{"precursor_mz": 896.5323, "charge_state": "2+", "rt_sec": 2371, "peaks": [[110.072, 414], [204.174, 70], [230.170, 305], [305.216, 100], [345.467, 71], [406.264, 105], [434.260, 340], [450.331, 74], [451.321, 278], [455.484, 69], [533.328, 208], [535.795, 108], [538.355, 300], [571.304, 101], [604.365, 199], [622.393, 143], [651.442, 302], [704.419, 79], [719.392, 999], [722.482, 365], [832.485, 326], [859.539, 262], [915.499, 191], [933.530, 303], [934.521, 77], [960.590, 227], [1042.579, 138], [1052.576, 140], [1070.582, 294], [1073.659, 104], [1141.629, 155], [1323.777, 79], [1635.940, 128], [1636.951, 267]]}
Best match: [+304.2071]-EVADITHALSK[+304.2071]
P(correct): 99%
Chemical formula: C67[13C]14H136N16[15N]4O24
Calculated mass: 1791.0387 Da
Mass error: +6.3 ppm
Explained intensity: 80%
Bonds covered: 10 of 10
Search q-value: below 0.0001
Source protein: Rab3 GTPase-activating protein catalytic subunit (Rab3gap1, Q80UJ7)
Residues: 356-366
Species: Mus musculus
Precursor neutral mass: 1791.050 Da
Residues the ladder does not order: none
Marked peaks: {"719.392": "b4", "110.072": "imm H", "722.482": "y4", "434.260": "b1", "832.485": "b5", "933.530": "b6", "651.442": "y3", "538.355": "y2", "1070.582": "b7", "451.321": "y1", "859.539": "y5", "960.590": "y6", "533.328": "b2", "604.365": "b3", "915.499": "b6-H2O", "1141.629": "b8", "1052.576": "b7-H2O", "535.795": "b7(2+)", "406.264": "a1", "1073.659": "y7", "571.304": "b8(2+)", "305.216": "intact tag"}

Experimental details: Sample: Mus musculus. Conditions of this sample: material: medial prefrontal cortex. Protein cleavage by trypsin. Data acquired on Orbitrap Fusion Lumos.